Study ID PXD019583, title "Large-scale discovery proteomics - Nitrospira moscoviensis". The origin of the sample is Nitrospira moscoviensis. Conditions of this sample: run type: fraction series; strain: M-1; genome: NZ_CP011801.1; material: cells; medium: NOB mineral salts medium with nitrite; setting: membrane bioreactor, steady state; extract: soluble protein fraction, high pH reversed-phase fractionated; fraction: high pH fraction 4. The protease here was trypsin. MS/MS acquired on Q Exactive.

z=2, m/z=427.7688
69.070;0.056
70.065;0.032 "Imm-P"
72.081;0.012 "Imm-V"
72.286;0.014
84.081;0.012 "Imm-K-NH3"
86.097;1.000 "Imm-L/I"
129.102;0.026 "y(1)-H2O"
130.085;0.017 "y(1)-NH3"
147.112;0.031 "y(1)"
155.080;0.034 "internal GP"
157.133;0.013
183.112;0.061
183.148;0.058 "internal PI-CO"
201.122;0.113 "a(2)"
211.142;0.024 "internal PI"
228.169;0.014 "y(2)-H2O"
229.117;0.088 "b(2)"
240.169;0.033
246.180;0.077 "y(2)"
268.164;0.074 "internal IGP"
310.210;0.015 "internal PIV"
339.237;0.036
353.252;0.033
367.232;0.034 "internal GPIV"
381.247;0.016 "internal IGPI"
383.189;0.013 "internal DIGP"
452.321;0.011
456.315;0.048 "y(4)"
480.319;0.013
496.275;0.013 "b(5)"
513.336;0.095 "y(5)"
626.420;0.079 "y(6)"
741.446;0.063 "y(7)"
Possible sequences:
1. IDIGPIVK (firm)
Molecular formula: C40H71N9O11 | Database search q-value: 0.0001 | Source protein: peptide-methionine (R)-S-oxide reductase (msrB, A0A0K2GDQ0) | Protein's organism: Nitrospira moscoviensis | Observed mass: 853.523 Da | Residues the ladder does not order: none